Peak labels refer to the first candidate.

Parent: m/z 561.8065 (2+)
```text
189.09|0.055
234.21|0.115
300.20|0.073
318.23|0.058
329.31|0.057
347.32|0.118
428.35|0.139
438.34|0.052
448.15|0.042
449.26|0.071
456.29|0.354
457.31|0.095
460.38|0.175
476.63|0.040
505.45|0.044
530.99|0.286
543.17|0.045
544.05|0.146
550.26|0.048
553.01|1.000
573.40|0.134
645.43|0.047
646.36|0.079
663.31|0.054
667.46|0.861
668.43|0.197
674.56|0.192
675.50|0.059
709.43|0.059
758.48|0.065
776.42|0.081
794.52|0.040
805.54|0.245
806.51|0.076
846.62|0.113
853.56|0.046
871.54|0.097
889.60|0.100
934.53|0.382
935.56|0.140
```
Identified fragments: y2 +SK 234.21, y3 +I 347.32, y4 +L 460.38, y5 +L 573.40, y6 +T 674.56, y7 +M 805.54, y8 +E 934.53, b2 +TS 189.09, b3 +E 318.23, b4 +M 449.26, b5 +T 550.26, b6 +L 663.31, b7 +L 776.42, b8 +I 889.60, y3-H2O 329.31, b3-H2O 300.20, b6-H2O 645.43, b6-NH3 646.36, b7-H2O 758.48, b8-H2O 871.54, precursor-H2O²⁺ 553.01, y6+i 675.50, y7+i 806.51, y8+i 935.56
Ranking: {"TSEMTLLISK": "99%"}
Mods: none
Molecular formula: C48H87N11O17S
Bonds covered: 7 of 9
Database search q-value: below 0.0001
Stretches of unproven order: T1-S2, S9-K10

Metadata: Organisms in this study: Bathymodiolus thermophilus and Bathymodiolus azoricus. Sample conditions: material: gill tissue. Proteolysis: trypsin. Expect fragment mass errors of up to 0.5 m/z.